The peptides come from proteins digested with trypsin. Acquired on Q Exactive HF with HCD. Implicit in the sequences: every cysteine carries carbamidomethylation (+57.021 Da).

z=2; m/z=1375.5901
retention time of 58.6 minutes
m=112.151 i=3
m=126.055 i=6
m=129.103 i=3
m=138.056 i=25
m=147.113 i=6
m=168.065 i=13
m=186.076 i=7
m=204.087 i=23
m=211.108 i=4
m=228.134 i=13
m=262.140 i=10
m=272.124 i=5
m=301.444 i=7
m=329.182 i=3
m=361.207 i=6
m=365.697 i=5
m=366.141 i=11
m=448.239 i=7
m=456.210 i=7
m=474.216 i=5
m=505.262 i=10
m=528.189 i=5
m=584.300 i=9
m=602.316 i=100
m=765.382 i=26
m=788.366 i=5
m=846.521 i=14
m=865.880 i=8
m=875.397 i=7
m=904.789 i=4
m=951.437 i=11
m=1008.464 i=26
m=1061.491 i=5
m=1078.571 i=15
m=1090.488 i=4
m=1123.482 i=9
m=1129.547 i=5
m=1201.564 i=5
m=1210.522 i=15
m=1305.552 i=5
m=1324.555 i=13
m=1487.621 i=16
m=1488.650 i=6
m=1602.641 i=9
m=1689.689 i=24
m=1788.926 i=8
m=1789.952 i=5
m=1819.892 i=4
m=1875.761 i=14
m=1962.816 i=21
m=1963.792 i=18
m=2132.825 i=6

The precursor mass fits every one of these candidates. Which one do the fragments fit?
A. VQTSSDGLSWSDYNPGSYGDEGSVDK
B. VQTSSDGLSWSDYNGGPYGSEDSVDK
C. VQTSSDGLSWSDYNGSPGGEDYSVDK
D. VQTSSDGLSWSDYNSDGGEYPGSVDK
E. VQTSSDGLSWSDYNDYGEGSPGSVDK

D
The number of matched b and y ions is 17 for A, 16 for B, 16 for C, 22 for D and 18 for E.

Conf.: near certain, 99%
Ions assigned: y1 (147.11), y2 (262.14), y3 (361.21), y4 (448.24), y5 (505.26), y6 (602.32), y7 (765.38), y9 (951.44), y10 (1008.46), y11 (1123.48), y12 (1210.52), y13 (1324.56), y14 (1487.62), y15 (1602.64), y16 (1689.69), y17 (1875.76), y18 (1962.82), b2 (228.13), b3 (329.18), b8 (788.37), b9 (875.40), b10 (1061.49), y1-H2O (129.10), y6-H2O (584.30), b2-NH3 (211.11), PGSVD internal (456.21)